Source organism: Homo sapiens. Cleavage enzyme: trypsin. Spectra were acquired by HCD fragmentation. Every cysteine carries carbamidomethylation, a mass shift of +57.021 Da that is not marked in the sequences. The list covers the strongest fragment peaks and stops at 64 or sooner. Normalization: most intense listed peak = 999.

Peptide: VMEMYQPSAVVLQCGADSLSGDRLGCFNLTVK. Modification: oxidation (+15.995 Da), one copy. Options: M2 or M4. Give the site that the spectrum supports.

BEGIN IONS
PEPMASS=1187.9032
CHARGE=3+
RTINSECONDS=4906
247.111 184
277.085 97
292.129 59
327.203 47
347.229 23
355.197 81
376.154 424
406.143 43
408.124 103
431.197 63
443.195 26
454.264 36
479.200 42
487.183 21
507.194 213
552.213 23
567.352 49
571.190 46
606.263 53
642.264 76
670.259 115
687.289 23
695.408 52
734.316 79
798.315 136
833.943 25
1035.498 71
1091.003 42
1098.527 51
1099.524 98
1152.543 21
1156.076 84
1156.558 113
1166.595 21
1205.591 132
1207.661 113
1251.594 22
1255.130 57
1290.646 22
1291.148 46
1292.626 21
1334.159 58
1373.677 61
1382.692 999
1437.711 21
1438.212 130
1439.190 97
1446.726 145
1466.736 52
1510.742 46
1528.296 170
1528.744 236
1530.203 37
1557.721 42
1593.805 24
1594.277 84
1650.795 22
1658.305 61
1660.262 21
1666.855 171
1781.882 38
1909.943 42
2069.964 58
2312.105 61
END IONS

The residue carrying it is M2: VM(ox)EMYQPSAVVLQCGADSLSGDRLGCFNLTVK. Localization to M2 is in line with b2 at 247.111, b3 at 376.154 and y30(2+) at 1658.305; localization to M4 is not.

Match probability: 0.99
Annotated peaks: b2 (247.111) | internal-M(ox)E (277.085) | internal-YQ (292.129) | y3 (347.229) | internal-PSAV (355.197) | b3 (376.154) | internal-M(ox)EM (408.124) | b4-CH4SO (443.195) | internal-PSAVV (454.264) | a4 (479.200) | b4 (507.194) | internal-EMYQ (552.213) | internal-PSAVVL (567.352) | internal-M(ox)EMY (571.190) | b5-CH4SO (606.263) | a5 (642.264) | b5 (670.259) | b6-CH4SO (734.316) | b6 (798.315) | y15(2+) (833.943) | y19(2+) (1035.498) | y20-NH3(2+) (1091.003) | y20(2+) (1099.524) | y21(2+) (1156.076) | y22(2+) (1205.591) | y10 (1207.661) | b11 (1251.594) | y23(2+) (1255.130) | y24(2+) (1290.646) | y24(2+) isotope (1291.148) | y25(2+) (1334.159) | y26-H2O(2+) (1373.677) | y26(2+) (1382.692) | y27-H2O(2+) (1437.711) | y27-NH3(2+) (1438.212) | y27(2+) (1446.726) | y13 (1466.736) | y30(2+) (1658.305) | y15 (1666.855) | y16 (1781.882) | y18 (1909.943) | y19 (2069.964)